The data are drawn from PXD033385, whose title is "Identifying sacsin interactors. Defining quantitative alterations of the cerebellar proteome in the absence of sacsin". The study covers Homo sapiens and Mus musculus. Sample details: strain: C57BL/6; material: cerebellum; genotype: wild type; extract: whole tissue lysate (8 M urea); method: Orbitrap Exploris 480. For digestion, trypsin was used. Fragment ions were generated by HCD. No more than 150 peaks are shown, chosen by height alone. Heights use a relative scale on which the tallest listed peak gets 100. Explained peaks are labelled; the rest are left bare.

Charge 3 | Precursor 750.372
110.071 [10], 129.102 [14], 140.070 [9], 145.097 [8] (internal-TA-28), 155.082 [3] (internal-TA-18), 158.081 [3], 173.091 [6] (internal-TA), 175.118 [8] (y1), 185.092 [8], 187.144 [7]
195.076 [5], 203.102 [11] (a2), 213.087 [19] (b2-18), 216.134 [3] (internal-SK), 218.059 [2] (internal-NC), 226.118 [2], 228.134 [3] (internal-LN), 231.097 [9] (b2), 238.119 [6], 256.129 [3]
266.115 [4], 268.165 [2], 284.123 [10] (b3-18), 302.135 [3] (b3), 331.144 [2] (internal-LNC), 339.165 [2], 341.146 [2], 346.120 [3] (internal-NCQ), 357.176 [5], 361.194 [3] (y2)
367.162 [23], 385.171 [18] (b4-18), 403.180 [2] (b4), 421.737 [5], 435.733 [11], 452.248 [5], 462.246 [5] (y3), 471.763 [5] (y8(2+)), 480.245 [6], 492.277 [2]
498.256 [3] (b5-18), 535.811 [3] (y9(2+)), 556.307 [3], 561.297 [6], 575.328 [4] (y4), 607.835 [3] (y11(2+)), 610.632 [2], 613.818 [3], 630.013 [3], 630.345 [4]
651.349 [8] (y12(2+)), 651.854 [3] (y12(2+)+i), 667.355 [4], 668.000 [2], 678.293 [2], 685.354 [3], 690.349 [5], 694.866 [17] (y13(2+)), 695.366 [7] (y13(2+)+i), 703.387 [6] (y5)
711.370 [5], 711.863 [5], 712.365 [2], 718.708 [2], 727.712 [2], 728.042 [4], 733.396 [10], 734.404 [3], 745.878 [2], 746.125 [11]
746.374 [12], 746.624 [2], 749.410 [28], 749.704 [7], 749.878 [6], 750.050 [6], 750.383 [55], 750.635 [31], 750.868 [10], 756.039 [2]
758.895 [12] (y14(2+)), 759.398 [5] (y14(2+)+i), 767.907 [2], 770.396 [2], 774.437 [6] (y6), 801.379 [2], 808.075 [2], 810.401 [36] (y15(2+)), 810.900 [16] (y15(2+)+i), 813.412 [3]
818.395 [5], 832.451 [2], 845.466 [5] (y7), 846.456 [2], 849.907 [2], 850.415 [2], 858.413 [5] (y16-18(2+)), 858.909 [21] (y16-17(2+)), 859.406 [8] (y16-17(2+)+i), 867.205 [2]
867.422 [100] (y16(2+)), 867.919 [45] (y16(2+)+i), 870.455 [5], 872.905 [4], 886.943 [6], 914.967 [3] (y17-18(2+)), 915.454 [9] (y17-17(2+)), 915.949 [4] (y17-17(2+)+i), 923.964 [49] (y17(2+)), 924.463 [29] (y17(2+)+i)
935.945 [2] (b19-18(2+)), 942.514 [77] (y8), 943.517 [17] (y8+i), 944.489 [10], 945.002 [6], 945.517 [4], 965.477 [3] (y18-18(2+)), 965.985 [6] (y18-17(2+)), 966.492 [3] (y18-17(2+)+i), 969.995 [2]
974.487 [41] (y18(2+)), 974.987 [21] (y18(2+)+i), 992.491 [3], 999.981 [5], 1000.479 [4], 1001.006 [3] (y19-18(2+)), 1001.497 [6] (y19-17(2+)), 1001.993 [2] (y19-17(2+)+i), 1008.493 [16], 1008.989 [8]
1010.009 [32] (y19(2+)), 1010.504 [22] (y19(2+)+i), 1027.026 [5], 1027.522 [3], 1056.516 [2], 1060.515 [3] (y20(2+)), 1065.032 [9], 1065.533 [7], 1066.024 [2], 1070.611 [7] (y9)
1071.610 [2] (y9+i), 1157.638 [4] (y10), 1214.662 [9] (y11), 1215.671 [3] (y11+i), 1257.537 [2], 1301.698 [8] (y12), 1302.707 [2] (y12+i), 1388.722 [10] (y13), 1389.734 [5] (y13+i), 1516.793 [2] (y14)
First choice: ETATLNCQSSGSKPAAQLTWR (very high)
Bonds covered: 20 of 20; Species: Mus musculus